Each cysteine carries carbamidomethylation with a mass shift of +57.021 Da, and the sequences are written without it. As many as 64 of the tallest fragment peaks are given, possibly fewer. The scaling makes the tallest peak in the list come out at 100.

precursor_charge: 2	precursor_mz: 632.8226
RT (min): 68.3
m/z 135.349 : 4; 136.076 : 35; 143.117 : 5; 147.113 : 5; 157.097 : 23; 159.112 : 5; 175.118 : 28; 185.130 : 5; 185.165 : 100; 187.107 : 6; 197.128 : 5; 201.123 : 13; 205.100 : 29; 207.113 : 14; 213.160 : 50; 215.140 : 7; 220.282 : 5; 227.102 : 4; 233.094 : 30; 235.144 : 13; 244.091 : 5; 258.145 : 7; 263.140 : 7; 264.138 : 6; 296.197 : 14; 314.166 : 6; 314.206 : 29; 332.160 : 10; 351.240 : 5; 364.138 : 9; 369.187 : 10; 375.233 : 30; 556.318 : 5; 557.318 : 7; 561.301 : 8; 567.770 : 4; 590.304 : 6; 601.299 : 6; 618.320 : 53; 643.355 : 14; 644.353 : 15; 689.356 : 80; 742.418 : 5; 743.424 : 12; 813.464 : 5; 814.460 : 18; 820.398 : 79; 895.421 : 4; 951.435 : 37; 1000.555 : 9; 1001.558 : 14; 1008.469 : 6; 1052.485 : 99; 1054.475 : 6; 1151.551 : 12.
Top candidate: IVTMMAGADSIR - almost certain, 99%
Modifications: none
Calculated monoisotopic mass: 1263.6315 Da
Species: Cupriavidus metallidurans
Precursor neutral mass: 1263.631 Da
Residues the ladder does not order: A8-D9, S10-I11
Labelled peaks: 175.118 is y1, 185.165 is a2, 201.123 is int VT, 205.100 is int TM-CO, 213.160 is b2, 233.094 is int TM, 244.091 is int GAD, 296.197 is b3-H2O, 314.206 is b3, 332.160 is int VTM, 364.138 is int TMM, 375.233 is y3, 561.301 is y5, 567.770 is y11-NH3++, 601.299 is y6-NH3, 618.320 is y6, 689.356 is y7, 820.398 is y8, 951.435 is y9, 1052.485 is y10, 1151.551 is y11

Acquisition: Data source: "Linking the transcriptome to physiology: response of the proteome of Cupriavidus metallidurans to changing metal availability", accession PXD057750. The sample was prepared from Cupriavidus metallidurans CH34. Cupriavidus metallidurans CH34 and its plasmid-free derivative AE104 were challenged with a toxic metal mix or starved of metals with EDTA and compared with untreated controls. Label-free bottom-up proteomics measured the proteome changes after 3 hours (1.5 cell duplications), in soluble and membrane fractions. The sample: medium: Tris-buffered mineral salt medium with sodium gluconate. The protease here was trypsin. Instrument used: Orbitrap Exploris 480. Fragmentation used: HCD.